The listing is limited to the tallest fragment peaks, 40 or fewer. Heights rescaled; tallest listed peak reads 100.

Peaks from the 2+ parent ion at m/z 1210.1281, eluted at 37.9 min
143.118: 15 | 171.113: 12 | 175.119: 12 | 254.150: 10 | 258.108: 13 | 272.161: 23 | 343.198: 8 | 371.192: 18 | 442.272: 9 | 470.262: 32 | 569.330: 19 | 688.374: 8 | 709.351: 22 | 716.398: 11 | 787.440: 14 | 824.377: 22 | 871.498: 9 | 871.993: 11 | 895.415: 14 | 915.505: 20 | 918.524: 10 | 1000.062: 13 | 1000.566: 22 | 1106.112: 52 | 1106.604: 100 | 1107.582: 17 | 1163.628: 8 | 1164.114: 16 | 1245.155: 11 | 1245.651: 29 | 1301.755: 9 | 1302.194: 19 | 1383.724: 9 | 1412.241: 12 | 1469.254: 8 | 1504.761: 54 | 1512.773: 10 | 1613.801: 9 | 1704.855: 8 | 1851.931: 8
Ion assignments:
258.11  b3
343.20  a4
371.19  b4
470.26  b5
569.33  b6
709.35  y6
716.40  b7
787.44  b8
824.38  y7
895.42  y8
1504.76  y14
What it could be:
1. AGEIVVFAQPVVSNIAN(+0.98)GNEVYK, probability 0.90
PTMs: deamidation on N17 | Chemical formula: C109H171N27O35 | Calculated monoisotopic mass: 2418.2431 Da | Error: -0.6 ppm | Protein: Verru_Chthon cassette protein A (Amuc_0172, B2ULX2) | Taxon: Akkermansia muciniphila | Order not fixed by the main ion series: A1-E3, P10-I15, G18-K23

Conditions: The biological material was derived from Akkermansia muciniphila ATCC BAA-835. The sample: strain: MucT (ATCC BAA-835); material: cells; medium: basal medium; treatment: vehicle control; time: 21 h. Digest: trypsin. Run on Orbitrap Exploris 480, fragmented with HCD.